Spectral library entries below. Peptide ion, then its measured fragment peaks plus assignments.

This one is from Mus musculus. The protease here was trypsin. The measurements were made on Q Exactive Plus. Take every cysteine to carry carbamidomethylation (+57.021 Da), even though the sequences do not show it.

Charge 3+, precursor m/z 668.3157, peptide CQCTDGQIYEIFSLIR
175.119(32) <y1+>; 178.064(3); 186.088(8) <internal GQ>; 197.129(5); 199.181(3); 201.123(8) <internal SL>; 215.139(7) <internal EI-CO>; 229.155(8)
243.134(5) <internal EI>; 249.159(10); 265.119(15) <internal YE-CO>; 271.177(10) <y2-NH3+>; 276.167(7); 288.203(13) <y2+>; 289.097(24) <b2+>; 293.113(30) <internal YE>
330.181(8); 401.287(12) <y3+>; 406.197(6) <internal IYE>; 449.128(18) <b3+>; 459.166(6); 488.319(42) <y4+>; 550.174(8) <b4+>; 562.193(12)
635.387(100) <y5+>; 648.179(6) <b5-NH3+>; 665.201(17) <b5+>; 722.227(9) <b6+>; 739.246(14); 741.258(5); 748.471(68) <y6+>; 832.273(13) <b7-H2O+>
833.255(11) <b7-NH3+>; 850.279(44) <b7+>; 859.501(12) <y7-H2O+>; 877.514(69) <y7+>; 946.337(11) <b8-NH3+>; 963.363(23) <b8+>; 1040.578(84) <y8+>; 1153.669(14) <y9+>
Reliability: very high, 99%

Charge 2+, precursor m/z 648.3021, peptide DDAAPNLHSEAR
97.448(12); 101.071(6); 110.071(25) <immonium H>; 120.081(6); 129.102(28); 136.076(91); 147.112(17); 175.119(15) <y1+>
203.065(14) <a2+>; 212.103(24) <internal PN>; 231.060(37) <b2+>; 234.145(16); 235.144(14); 246.155(20) <y2+>; 274.103(6) <a3+>; 302.098(80) <b3+>
302.130(9); 340.162(5); 348.118(43); 366.129(21); 373.135(17) <b4+>; 433.239(6); 462.230(37) <y4+>; 562.281(6)
599.286(24) <y5+>; 612.259(6); 613.300(7); 630.269(14); 631.315(6); 658.303(5); 678.316(6) <internal PNLHSE>; 712.372(7) <y6+>
734.330(57); 778.339(12); 826.414(5) <y7+>; 833.401(38); 834.384(8); 906.429(5); 923.468(100) <y8+>; 994.503(6) <y9+>
Reliability: very high, 99%

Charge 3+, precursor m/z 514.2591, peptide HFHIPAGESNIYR
110.071(71) <immonium H>; 120.081(31) <immonium F>; 129.102(42); 130.086(16); 136.075(31) <immonium Y>; 141.102(44) <internal PA-CO>; 147.113(21); 169.097(24) <internal PA>
175.119(68) <y1+>; 191.084(13); 201.123(15); 213.123(16); 215.138(19); 223.156(15) <internal HI-CO>; 251.150(22) <internal HI>; 285.134(37) <b2+>
288.202(18); 338.182(14) <y2+>; 374.212(15); 404.183(100) <b3-H2O+>; 422.193(39) <b3+>; 426.213(51); 441.269(14); 480.220(22)
504.274(17); 507.283(17) <a4+>; 535.277(41) <b4+>; 565.309(15) <y4+>; 582.235(16); 616.364(14); 632.336(25) <b5+>; 642.357(18)
652.341(44) <y5+>; 686.394(20); 711.277(29); 810.345(25); 838.403(80) <y7+>; 897.379(31); 909.440(55) <y8+>; 1006.493(28) <y9+>
Reliability: very high, 99%